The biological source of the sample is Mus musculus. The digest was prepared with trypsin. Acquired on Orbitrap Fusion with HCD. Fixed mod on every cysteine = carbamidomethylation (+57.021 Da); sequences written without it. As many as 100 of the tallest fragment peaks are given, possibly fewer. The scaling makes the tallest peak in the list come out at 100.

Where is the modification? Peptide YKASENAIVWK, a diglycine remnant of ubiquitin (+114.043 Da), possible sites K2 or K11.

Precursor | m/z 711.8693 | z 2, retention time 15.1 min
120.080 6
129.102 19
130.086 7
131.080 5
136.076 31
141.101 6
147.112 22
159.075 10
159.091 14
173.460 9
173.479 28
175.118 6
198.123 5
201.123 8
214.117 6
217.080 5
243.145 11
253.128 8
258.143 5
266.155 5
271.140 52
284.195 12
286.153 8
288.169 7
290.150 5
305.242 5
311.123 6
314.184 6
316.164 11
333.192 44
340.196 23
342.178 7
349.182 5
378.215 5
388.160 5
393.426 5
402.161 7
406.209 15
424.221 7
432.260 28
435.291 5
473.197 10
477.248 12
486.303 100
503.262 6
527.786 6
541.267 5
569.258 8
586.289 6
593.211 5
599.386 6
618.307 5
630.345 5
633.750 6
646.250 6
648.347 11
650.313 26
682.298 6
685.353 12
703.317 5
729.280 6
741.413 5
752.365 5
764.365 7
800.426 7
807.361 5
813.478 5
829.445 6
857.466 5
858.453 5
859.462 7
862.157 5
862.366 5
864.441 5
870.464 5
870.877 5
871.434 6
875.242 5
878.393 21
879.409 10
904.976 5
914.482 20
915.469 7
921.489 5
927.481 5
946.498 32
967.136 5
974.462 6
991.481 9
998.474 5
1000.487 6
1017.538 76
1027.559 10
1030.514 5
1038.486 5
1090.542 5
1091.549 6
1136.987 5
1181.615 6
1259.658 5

For y2+ at 333.192, y8+ at 946.498 and y9+ at 1017.538, K2 gives a match and placement on K11 gives none. The peptide is YK(gg)ASENAIVWK; the site is K2.

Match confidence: high
Peak identities: 1017.538 = y9+, 333.192 = y2+, 946.498 = y8+, 136.076 = Y immonium, 432.260 = y3+, 147.112 = y1+, 878.393 = b7+, 129.102 = y1-H2O+, 406.209 = b2+, 159.091 = W immonium, 477.248 = b3+, 284.195 = AIV internal, 316.164 = y2-NH3+, 991.481 = b8+, 130.086 = y1-NH3+, 859.462 = y7+, 402.161 = ASEN internal, 1091.549 = b9+ 13C, 974.462 = b8-NH3+, 1090.542 = b9+, 1259.658 = y10+, 630.345 = y10++, 807.361 = b6+, 378.215 = a2+